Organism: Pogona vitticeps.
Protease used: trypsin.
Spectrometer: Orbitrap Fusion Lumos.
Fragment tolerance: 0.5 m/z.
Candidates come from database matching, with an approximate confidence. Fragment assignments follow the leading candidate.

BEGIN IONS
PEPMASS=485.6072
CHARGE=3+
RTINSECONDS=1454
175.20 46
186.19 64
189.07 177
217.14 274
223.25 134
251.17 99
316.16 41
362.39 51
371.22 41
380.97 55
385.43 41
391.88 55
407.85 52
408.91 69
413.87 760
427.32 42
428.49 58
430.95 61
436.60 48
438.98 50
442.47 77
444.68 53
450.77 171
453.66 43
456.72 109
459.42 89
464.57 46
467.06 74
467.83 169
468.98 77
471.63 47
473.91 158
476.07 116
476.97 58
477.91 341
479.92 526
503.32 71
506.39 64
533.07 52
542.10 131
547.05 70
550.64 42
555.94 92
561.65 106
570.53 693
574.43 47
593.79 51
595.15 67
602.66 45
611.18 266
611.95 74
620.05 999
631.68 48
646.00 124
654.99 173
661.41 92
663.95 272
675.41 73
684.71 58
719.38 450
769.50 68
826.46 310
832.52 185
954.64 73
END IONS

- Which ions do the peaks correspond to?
  362.39 → y4
459.42 → y5
769.50 → y8
385.43 → y8^2+
826.46 → y9
954.64 → y10
477.91 → y10^2+
542.10 → y11^2+
570.53 → y12^2+
620.05 → y13^2+
456.72 → y14^3+
316.16 → b3
251.17 → b5^2+
654.99 → b14^2+
646.00 → b14-H2O^2+
189.07 → a2
217.14 → b2 or y2-NH3
413.87 → y9^2+ or y13^3+
479.92 → precursor-H2O^3+

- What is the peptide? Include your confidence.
  1. SEVGKKGPGRPAGSK [high]

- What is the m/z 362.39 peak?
  The signal at m/z 362.39 corresponds to y4, namely the last 4 residues (AGSK), charge 1+.

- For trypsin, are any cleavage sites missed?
  2: after K5 and K6.

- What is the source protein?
  High mobility group protein B2 (HMGB2, A0ABM5GIR7), residues 167 to 181.

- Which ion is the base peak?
  m/z 620.05 is labelled y13^2+, which refers to the last 13 residues (VGKKGPGRPAGSK), charge 2+.